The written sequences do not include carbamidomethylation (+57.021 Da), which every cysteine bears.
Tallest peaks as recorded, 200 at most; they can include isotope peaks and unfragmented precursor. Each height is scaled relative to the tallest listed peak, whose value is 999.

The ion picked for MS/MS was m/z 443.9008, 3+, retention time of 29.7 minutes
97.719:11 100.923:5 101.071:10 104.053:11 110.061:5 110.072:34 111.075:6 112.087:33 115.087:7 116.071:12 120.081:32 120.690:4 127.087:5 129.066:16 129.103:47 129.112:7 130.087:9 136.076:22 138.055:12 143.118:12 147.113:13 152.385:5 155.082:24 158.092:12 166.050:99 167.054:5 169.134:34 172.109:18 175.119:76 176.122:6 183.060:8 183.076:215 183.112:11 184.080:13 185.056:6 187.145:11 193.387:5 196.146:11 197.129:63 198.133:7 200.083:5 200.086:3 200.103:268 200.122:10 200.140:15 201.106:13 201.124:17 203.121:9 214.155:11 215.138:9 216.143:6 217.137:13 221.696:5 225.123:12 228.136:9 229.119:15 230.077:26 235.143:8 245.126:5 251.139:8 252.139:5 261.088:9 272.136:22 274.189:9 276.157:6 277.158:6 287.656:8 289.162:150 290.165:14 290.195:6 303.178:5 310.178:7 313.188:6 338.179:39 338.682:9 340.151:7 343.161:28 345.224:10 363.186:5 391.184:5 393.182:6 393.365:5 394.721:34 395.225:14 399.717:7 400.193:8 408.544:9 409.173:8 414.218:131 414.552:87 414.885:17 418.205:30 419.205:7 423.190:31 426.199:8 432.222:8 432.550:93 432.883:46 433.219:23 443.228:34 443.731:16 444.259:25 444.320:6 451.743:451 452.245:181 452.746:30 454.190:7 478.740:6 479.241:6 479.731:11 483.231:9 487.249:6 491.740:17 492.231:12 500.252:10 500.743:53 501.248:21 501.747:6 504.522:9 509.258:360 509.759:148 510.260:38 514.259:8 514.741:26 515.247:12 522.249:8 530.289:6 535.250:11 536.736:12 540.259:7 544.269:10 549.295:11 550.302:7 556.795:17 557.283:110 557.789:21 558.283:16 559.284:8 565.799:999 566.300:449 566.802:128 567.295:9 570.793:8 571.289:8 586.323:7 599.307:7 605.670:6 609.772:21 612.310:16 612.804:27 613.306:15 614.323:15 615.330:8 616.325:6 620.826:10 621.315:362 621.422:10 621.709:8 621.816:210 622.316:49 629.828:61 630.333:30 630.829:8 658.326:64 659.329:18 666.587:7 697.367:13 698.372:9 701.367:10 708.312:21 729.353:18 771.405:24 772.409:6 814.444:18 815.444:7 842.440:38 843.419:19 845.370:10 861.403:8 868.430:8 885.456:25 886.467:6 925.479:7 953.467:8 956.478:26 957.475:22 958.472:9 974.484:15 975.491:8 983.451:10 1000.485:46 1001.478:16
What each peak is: 175.119 y1 +R | 289.162 y2 +N | 418.205 y3 +E | 287.656 y4++ +R | 338.179 y5++ +T | 394.721 y6++ +L | 451.743 y7++ +N | 509.258 y8++ +D | 565.799 y9++ +I | 629.828 y10++ +Q | 200.103 b2 +AQ | 313.188 b3 +I | 158.092 y1-NH3 | 272.136 y2-NH3 | 400.193 y3-H2O | 557.283 y4-NH3 | 658.326 y5-NH3 | 771.405 y6-NH3 | 885.456 y7-NH3 | 1000.485 y8-NH3 | 500.252 y8-H2O++ | 500.743 y8-NH3++ | 556.795 y9-H2O++ | 620.826 y10-H2O++ | 621.315 y10-NH3++ | 183.076 b2-NH3 | 172.109 a2 | 187.145 internal LT-CO | 197.129 internal LT-H2O | 200.140 internal NL-CO | 201.124 internal ID-CO | 215.138 internal LT | 228.136 internal NL | 229.119 internal ID | 230.077 internal DN | 343.161 internal IDN | 101.071 immonium Q | 112.087 immonium R-NH3 | 129.112 immonium R | 176.122 y1 isotope | 184.080 b2-NH3 isotope | 198.133 internal LT-H2O isotope | 201.106 b2 isotope | 290.165 y2 isotope | 338.682 y5++ isotope | 395.225 y6++ isotope | 419.205 y3 isotope | 452.245 y7++ isotope | 452.746 y7++ 2nd isotope | 501.248 y8-NH3++ isotope | 501.747 y8-NH3++ 2nd isotope | 509.759 y8++ isotope | 510.260 y8++ 2nd isotope | 558.283 y4-NH3 isotope | 559.284 y4-NH3 2nd isotope | 566.300 y9++ isotope | 566.802 y9++ 2nd isotope | 621.816 y10-NH3++ isotope | 622.316 y10-NH3++ 2nd isotope | 630.333 y10++ isotope | 630.829 y10++ 2nd isotope | 659.329 y5-NH3 isotope | 772.409 y6-NH3 isotope | 886.467 y7-NH3 isotope
Proposed peptide: AQIDNLTRENR (99%)
PTMs: none | Elemental formula: C53H92N20O20 | Matched intensity: 73% | Bond coverage: 10 of 10 | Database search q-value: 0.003 | Protein's organism: Homo sapiens | Observed mass: 1328.681 Da | Stretches of unproven order: none

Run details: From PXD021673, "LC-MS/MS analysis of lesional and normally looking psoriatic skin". The sample originates from Homo sapiens. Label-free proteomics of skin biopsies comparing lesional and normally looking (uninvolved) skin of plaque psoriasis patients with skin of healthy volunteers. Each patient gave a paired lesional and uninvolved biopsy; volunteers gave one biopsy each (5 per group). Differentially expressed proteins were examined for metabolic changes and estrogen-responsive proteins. Sample conditions: material: healthy skin; clinical group: healthy volunteer. Enzyme: trypsin. Precursors were fragmented using HCD; instrument: Q Exactive.